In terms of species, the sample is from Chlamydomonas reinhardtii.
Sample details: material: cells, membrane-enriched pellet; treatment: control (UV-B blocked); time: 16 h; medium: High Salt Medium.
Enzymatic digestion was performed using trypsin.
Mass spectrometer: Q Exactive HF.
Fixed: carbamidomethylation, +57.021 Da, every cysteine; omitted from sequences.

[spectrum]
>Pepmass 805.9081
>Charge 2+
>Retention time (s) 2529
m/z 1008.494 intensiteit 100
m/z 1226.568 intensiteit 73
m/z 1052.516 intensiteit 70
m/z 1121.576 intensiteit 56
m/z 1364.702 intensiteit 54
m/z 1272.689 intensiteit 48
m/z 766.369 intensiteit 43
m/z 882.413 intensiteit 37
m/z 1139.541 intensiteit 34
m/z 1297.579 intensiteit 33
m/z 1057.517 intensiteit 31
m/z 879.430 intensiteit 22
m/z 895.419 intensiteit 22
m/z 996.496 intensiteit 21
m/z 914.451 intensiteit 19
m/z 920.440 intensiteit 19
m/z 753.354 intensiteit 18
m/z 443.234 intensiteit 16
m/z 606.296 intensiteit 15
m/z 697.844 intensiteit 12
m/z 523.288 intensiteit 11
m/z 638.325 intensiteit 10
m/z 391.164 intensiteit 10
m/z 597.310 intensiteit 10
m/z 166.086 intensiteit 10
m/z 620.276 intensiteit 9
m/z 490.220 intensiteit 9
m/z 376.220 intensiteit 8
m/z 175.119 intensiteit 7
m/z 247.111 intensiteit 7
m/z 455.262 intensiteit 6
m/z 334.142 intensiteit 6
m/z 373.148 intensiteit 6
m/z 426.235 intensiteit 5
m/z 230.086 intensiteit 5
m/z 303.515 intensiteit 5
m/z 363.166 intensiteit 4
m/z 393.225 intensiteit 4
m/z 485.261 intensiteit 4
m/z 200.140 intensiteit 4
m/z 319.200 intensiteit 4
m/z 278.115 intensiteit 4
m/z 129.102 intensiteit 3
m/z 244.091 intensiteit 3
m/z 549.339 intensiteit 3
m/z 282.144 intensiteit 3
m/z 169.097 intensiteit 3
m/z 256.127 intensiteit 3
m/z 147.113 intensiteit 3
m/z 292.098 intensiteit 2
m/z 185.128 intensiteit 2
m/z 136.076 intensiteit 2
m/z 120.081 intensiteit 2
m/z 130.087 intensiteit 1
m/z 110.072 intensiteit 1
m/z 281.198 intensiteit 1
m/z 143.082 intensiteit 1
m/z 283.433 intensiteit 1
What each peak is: 1008.494 = y10 | 1121.576 = y11 | 1364.702 = y14 | 766.369 = y8 | 895.419 = y9 | 523.288 = y5 | 391.164 = b4 | 376.220 = y4 | 247.111 = b2 | 334.142 = b3 | 373.148 = b4-H2O | 426.235 = b5-CH4SO | 200.140 = y2-H2O | 129.102 = y1-H2O | 244.091 = int GAD | 147.113 = y1 | 292.098 = int M(+15.99)SG | 120.081 = imm. F | 130.087 = y1-NH3
Possible identities:
#1 VM(+15.99)SGVILEGADFTGAK: very high
Precursor error: -0.3 ppm; Matched intensity: 37%; Bond coverage: 10 of 15; Species: Chlamydomonas reinhardtii; Residues whose order the peaks leave open: V1-M2, G9-D11, T13-A15